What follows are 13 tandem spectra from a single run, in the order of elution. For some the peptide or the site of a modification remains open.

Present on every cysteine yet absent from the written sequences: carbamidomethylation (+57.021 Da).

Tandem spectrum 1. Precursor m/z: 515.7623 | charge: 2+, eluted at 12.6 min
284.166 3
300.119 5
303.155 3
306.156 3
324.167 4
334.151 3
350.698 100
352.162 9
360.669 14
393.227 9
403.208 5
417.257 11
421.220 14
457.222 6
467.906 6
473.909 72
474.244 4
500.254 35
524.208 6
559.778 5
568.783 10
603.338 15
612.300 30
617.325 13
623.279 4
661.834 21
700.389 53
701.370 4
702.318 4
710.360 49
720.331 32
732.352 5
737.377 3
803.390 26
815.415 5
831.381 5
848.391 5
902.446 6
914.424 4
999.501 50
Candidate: VQADIRAEE, 0.70
Fragment matches: y8-H2O^2 457.222; y5 617.325; y6 732.352; y7 803.390; y8-NH3 914.424

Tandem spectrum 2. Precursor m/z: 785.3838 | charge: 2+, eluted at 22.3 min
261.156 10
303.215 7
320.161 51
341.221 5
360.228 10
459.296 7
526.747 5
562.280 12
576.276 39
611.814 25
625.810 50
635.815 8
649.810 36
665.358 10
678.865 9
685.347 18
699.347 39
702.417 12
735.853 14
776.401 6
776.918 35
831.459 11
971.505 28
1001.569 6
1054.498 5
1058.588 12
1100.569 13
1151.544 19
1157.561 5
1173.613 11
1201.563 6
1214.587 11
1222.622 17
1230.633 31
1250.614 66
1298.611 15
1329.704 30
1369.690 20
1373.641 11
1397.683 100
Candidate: VPGGPNVRDDSGVFPG, 0.85
Residues whose order the peaks leave open: G3-G12, P15-G16
Fragment matches: y3 320.161; b12^2 576.276; b13^2 625.810; y13-H2O^2 649.810; b14^2 699.347; y15^2 735.853; b12 1151.544; a13 1222.622; b13 1250.614; y13-H2O 1298.611; a14 1369.690; y14 1373.641; b14 1397.683

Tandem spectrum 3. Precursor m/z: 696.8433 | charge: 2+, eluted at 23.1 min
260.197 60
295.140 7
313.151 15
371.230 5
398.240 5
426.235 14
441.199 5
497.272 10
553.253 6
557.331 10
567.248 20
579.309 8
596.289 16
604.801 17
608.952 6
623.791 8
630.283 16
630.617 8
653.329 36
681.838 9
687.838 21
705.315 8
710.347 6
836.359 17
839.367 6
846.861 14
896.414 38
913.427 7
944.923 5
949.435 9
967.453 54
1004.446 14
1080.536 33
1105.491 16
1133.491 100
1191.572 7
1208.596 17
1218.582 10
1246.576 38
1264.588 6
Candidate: SPQLAGEMPAELK with a sodium ion in place of a proton (+21.982 Da); the site is not settled, 0.90
Fragment matches: y2 260.197; b3-H2O 295.140; b3 313.151; y3-H2O 371.230; a4 398.240; b4 426.235; b5 497.272; y5 557.331; y11-NH3^2 596.289; y11^2 604.801; y12^2 653.329; p-H2O^2 687.838; b7 705.315; b8 836.359; y8 896.414; y9-H2O 949.435; y9 967.453; b10 1004.446; y10 1080.536; a11 1105.491; b11 1133.491; y11-NH3 1191.572; y11 1208.596; a12 1218.582; b12 1246.576

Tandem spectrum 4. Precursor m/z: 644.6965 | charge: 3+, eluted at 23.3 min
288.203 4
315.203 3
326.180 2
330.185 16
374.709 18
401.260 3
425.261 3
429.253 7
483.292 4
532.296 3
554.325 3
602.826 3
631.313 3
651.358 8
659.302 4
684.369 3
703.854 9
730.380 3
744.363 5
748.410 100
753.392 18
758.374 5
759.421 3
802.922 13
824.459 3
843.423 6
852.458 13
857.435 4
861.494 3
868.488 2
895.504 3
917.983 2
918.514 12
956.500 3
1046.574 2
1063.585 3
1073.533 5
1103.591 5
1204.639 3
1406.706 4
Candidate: TQLNQVIAPAAAAQAPAPAK as its M+1 isotope, 0.90
Residues whose order the peaks leave open: T1-V6, I7-A8, P9-A10, A12-Q14, P16-A17, P18-K20
Fragment matches: y3 315.203; y5 483.292; y12^2 532.296; y6 554.325; b6 684.369; y9 824.459; b8 868.488; y10 895.504; y12-NH3 1046.574; y12 1063.585

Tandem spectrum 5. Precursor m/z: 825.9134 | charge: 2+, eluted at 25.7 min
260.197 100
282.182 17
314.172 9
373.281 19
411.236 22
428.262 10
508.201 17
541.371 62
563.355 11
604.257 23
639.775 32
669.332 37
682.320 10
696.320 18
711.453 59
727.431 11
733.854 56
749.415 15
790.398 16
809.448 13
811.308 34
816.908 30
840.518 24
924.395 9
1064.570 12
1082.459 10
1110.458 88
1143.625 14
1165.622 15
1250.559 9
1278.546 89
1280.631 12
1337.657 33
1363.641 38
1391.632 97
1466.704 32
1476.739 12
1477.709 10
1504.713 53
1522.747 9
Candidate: ALEGDTSDIGEPAILK, carrying a sodium ion in place of a proton (+21.982 Da) at an undetermined site, 0.90
Fragment matches: y2 260.197; internal PAI 282.182; b3 314.172; y3 373.281; y5 541.371; y13^2 669.332; y7 727.431; y14^2 733.854; y15^2 790.398; b8 811.308; p-H2O^2 816.908; y8 840.518; b9 924.395; y10 1064.570; a11 1082.459; b11 1110.458; a13 1250.559; b13 1278.546; y12 1280.631; y13 1337.657; a14 1363.641; b14 1391.632; y14 1466.704; b15 1504.713

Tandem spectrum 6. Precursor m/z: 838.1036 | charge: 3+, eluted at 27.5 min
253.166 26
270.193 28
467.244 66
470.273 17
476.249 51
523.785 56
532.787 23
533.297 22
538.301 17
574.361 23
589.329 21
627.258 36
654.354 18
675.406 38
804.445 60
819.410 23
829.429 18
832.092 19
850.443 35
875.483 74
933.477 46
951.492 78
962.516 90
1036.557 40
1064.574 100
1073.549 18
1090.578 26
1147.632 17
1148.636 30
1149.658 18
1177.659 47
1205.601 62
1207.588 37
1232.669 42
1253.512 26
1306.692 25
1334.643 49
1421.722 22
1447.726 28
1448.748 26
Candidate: IRPPDEAATILEDQSAETTNIVK as its M+1 isotope, 0.99
Residues whose order the peaks leave open: I1-R2, P3-A8, T19-K23
Fragment matches: b2-NH3 253.166; b2 270.193; b9-H2O^2 467.244; b9^2 476.249; b10-H2O^2 523.785; b10^2 532.787; y5 574.361; b11^2 589.329; y6 675.406; y7 804.445; p-NH3^3 832.092; b8 850.443; y8 875.483; b9-H2O 933.477; b9 951.492; y9 962.516; b10 1064.574; y10-NH3 1073.549; y10 1090.578; a11 1149.658; b11 1177.659; y11 1205.601; b12 1306.692; y12 1334.643; b13 1421.722; y13 1447.726

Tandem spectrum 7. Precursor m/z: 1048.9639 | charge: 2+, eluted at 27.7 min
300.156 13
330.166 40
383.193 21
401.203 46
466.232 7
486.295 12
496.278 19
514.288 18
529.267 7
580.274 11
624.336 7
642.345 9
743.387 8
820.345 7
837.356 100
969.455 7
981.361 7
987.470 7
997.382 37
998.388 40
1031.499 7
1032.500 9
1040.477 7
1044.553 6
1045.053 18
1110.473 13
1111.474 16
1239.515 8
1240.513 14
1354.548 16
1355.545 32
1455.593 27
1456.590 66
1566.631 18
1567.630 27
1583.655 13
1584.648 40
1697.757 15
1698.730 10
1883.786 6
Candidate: TLDALQTDELCPCNW[Dioxidation]TK, 0.90
Residues whose order the peaks leave open: T1-D3, P12-C13, W15-K17
Fragment matches: internal LDA 300.156; b3 330.166; b4-H2O 383.193; b4 401.203; y3 466.232; a5 486.295; b5-H2O 496.278; b5 514.288; y4 580.274; b6-H2O 624.336; b6 642.345; b7 743.387; y6 837.356; b9-H2O 969.455; b9 987.470; y7 997.382; y7+i 998.388; y8 1110.473; y8+i 1111.474; y9 1239.515; y10 1354.548; y11 1455.593; y12-NH3 1566.631; y12-NH3+i 1567.630; y12 1583.655

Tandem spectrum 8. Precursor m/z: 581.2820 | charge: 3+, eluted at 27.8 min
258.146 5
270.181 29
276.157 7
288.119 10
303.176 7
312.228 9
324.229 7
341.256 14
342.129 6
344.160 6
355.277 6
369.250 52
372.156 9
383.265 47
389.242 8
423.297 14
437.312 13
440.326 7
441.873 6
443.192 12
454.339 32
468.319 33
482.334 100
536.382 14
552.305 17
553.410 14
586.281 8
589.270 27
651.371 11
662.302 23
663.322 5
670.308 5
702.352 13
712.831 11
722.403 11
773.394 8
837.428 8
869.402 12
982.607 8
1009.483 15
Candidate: SEALNAFGNDAVYIEK as its M+1 isotope, 0.90
Residues whose order the peaks leave open: S1-A3, L4-A6, F7-N9, E15-K16
Fragment matches: y2-H2O 258.146; y2 276.157; b3 288.119; y3 389.242; y4 552.305; b6 586.281; y5 651.371; y12-NH3^2 662.302; y6 722.403; y7 837.428

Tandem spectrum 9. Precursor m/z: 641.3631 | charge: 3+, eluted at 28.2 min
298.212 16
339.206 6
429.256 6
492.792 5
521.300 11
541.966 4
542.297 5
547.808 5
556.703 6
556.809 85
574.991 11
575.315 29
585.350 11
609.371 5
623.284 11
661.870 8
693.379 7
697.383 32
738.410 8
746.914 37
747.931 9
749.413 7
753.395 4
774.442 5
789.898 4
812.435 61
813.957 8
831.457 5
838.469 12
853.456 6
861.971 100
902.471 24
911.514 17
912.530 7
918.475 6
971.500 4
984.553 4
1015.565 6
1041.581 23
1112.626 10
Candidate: VVVMVAGEREIEHAILR as its M+1 isotope, 0.90
Residues whose order the peaks leave open: G7-R17
Fragment matches: b3 298.212; b4 429.256; y11^2 661.870; y12^2 697.383; y13-NH3^2 738.410; y13^2 746.914; y14^2 812.435; y15-NH3^2 853.456; y15^2 861.971; y16^2 911.514

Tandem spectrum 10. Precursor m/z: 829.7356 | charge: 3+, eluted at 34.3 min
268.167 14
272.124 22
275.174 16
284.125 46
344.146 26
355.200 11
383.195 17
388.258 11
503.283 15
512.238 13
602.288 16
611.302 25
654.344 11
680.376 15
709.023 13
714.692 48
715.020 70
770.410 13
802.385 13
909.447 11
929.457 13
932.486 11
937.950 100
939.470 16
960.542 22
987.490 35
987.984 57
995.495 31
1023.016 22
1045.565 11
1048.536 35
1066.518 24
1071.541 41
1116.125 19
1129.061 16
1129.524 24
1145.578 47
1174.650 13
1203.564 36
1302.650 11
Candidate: DIDPAVGTLDWVHAYDVDDIQK as its M+2 isotope, 0.99
Residues whose order the peaks leave open: D1-I2, T8-L9, D10-W11, A14-D18, Q21-K22
Fragment matches: internal PAV 268.167; y2 275.174; internal DPA 284.125; b3 344.146; internal DPAV 383.195; y3 388.258; y4 503.283; b5 512.238; y10^2 602.288; b6 611.302; y19^3 714.692; y19^3+i 715.020; y13^2 802.385; y15^2 909.447; y16-NH3^2 929.457; y16^2 937.950; y17^2 987.490; y17^2+i 987.984; y18^2 1023.016; y9 1066.518; y19^2 1071.541; y20^2 1129.061; y10 1203.564; y11 1302.650

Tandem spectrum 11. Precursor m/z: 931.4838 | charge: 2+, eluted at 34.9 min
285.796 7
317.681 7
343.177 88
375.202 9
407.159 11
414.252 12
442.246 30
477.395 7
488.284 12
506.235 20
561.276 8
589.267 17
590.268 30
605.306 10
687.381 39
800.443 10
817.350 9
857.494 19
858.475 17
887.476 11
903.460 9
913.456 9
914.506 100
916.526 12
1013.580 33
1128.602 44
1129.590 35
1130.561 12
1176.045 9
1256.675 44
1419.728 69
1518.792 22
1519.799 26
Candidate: GWVVYQDVGGLGAALAER as its M+1 isotope, 0.99
Residues whose order the peaks leave open: G1-V3, G10-L11, G12-A14, A16-R18
Fragment matches: b3 343.177; y3 375.202; internal YQD 407.159; a4 414.252; b4 442.246; y4 488.284; b5 605.306; y7 687.381; y16-H2O^2 800.443; y9 857.494; y10 914.506; y11 1013.580; y12 1128.602; y13 1256.675; y14 1419.728; y15 1518.792; y15+i 1519.799

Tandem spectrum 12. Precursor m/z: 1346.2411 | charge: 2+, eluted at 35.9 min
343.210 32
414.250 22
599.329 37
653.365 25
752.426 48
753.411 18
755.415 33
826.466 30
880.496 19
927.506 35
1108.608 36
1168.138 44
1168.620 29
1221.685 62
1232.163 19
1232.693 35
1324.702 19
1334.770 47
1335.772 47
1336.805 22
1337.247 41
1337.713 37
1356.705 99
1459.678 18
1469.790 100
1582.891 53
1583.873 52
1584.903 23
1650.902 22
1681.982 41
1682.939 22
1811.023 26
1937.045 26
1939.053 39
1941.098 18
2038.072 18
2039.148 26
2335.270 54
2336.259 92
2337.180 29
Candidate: AGVKPEAVQEVILGCVLTAGVGQAPAR as its M+1 isotope, 0.99
Residues whose order the peaks leave open: A1-V3, P5-A7, G14-V16, G20-V21, G22-Q23, P25-R27
Fragment matches: y3 343.210; y4 414.250; y6 599.329; b7 653.365; b8 752.426; y8 755.415; y9 826.466; b9 880.496; y10 927.506; b11 1108.608; y23^2 1168.138; b12 1221.685; y24^2 1232.163; b13 1334.770; b13+i 1335.772; p-NH3^2 1337.247; y14 1356.705; y15 1469.790; y16 1582.891; b16 1650.902; y17 1681.982; y18 1811.023; y19 1939.053; y20 2038.072; y23 2335.270; y23+i 2336.259

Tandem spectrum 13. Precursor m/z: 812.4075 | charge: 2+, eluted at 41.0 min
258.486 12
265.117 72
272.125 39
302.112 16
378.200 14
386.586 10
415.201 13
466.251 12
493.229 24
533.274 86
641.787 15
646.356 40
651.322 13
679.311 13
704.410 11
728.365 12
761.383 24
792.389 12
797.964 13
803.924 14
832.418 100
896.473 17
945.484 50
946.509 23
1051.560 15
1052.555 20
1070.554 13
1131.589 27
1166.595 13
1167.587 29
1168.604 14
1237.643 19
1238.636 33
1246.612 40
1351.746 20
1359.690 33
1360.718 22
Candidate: TYLDWIADLPW[Dioxidation]AK, 0.85
Residues whose order the peaks leave open: T1-Y2, P10-K13
Fragment matches: b2 265.117; internal DW 302.112; b3 378.200; b4 493.229; y4 533.274; y5 646.356; b5 679.311; y6 761.383; b6 792.389; y7 832.418; y9 1131.589; y10 1246.612; y11 1359.690

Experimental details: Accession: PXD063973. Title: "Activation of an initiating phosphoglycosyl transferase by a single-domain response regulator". Sample organism: Myxococcus xanthus DK 1622. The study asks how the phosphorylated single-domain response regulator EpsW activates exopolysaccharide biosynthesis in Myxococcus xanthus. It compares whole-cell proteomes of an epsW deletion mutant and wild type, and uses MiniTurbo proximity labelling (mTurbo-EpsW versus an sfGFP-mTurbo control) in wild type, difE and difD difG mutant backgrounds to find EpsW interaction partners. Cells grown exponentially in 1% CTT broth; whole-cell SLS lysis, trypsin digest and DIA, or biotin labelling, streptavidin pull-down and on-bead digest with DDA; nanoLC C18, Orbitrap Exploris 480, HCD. Conditions of this sample: strain: DK1622 background; material: cells. The sample was digested using trypsin. MS/MS on Orbitrap Exploris 480, fragmentation by HCD.